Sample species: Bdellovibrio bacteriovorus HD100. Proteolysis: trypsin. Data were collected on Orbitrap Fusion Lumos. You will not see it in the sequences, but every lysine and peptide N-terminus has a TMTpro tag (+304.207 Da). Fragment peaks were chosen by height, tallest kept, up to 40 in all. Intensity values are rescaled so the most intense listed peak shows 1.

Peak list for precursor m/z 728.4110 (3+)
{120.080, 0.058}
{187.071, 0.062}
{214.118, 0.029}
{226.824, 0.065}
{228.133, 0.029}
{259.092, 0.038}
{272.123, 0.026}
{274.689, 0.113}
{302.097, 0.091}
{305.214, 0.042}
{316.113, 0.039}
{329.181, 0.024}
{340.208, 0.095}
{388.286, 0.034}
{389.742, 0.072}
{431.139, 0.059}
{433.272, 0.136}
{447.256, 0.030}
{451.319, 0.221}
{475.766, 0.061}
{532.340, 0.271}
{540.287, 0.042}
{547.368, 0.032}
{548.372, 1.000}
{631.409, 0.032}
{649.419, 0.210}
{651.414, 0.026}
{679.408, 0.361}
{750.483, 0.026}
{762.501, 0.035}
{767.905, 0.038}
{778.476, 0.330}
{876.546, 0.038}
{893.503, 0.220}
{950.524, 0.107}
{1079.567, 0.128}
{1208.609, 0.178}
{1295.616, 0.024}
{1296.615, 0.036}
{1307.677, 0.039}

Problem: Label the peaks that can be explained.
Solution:
- 451.319: y1 +K
- 548.372: y2 +P
- 274.689: y2++
- 649.419: y3 +T
- 762.501: y4 +L
- 876.546: y5 +N
- 433.272: b1 +Q
- 532.340: b2 +V
- 679.408: b3 +F
- 778.476: b4 +V
- 893.503: b5 +D
- 950.524: b6 +G
- 1079.567: b7 +E
- 1208.609: b8 +E
- 1307.677: b9 +V
- 631.409: y3-H2O
- 651.414: a3
- 750.483: a4
- 187.071: int. GE
- 214.118: int. VN
- 228.133: int. NL
- 259.092: int. EE
- 272.123: int. VDG
- 302.097: int. DGE
- 316.113: int. GEE
- 329.181: int. NLT
- 431.139: int. DGEE
- 120.080: imm(F)
- 305.214: cleaved tag

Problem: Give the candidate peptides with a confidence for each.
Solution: QVFVDGEEVNLTPK
Probability correct: 0.99

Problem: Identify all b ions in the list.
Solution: b1, b2, b3, b4, b5, b6, b7, b8 and b9.

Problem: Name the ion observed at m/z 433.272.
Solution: m/z 433.272 is labelled b1, which refers to the first residue (Q), charge 1+.

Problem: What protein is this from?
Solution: Two-component response regulator (Bd0233, Q6MR66), residues 170 to 183.